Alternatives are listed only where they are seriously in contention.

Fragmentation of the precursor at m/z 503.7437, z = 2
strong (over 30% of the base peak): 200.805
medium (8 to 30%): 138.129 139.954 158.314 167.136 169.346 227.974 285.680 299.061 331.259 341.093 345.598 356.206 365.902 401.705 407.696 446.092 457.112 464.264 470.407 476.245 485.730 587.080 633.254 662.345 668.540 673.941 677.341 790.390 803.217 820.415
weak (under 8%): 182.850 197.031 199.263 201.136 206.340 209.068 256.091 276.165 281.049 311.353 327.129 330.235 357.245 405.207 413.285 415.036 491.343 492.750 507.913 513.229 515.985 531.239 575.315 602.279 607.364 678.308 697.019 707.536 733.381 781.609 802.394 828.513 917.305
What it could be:
* N(+0.98)ASASVAETR (0.98)
Calculated mass: 1005.4727 Da
Intensity explained: 16%
Residues the ladder does not order: N1-A2, T9-R10
Identified fragments: 276.165 = y2 +TR; 405.207 = y3 +E; 476.245 = y4 +A; 575.315 = y5 +V; 662.345 = y6 +S; 733.381 = y7 +A; 820.415 = y8 +S; 531.239 = b6; 602.279 = b7 +A; 401.705 = y8-H2O++; 256.091 = b3-H2O; 327.129 = b4-H2O; 513.229 = b6-H2O

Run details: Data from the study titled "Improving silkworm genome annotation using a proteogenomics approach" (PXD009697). Sample source (organism): Bombyx mori. The peptides come from proteins digested with trypsin. Acquired on LTQ Orbitrap.